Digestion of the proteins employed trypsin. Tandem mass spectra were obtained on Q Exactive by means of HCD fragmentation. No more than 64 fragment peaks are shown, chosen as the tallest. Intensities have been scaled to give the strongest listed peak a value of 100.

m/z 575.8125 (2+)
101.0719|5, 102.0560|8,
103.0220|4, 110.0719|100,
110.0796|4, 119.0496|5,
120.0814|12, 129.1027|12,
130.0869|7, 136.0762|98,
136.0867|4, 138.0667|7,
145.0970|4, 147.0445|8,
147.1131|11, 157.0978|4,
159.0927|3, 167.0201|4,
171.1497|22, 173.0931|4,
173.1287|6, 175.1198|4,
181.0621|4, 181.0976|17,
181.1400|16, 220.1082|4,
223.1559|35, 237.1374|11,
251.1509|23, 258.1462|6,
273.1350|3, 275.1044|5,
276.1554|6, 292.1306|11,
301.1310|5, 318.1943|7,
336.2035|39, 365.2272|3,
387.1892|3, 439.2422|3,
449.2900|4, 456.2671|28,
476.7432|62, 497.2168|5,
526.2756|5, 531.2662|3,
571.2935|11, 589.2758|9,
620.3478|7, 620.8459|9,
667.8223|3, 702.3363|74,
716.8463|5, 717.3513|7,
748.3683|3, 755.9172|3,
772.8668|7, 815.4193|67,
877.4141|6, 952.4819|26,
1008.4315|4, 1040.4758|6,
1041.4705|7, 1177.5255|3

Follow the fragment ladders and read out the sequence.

A neutral mass of 1149.610 Da follows from the precursor at m/z 575.8125 with charge 2+.

The y ladder begins at 19.018 (water plus a proton) and is read from the C-terminus:
y1 181.1400: +162.1222 = R(+6.02)
y3 456.2671: +275.1271 = a gap, perhaps F + Q, or K + M(+15.99)
y4 571.2935: +115.0264 = D
y5 702.3363: +131.0428 = M
y6 815.4193: +113.0830 = L/I
y7 952.4819: +137.0626 = H
From the final y ion to the full peptide (MH+): 198.14 = a gap consistent with V + V

In the b series, reading runs from the N-terminus and begins at a proton (1.007):
b? 336.2035: +335.1962 = a gap of unknown composition
b? 449.2900: +113.0865 = L/I

Partial sequence: <198.14>HLMD<275.1271>R[+6.0201]. Read L as L or I.

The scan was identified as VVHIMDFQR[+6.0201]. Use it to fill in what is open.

VV weighs 198.137, for the gap of 198.14.
FQ weighs 275.127, for the gap of 275.1271.
The peptide's calculated mass is 1149.606 Da.

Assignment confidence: high
What each peak is:
101.0719 immonium Q
110.0719 immonium H
120.0814 immonium F
171.1497 a2
181.1400 y1
223.1559 internal HI-CO
237.1374 internal VH
251.1509 internal HI
318.1943 b3-H2O
336.2035 b3
439.2422 y3-NH3
449.2900 b4
456.2671 y3
476.7432 y7++
497.2168 internal HIMD
526.2756 y8++
571.2935 y4
702.3363 y5
815.4193 y6
952.4819 y7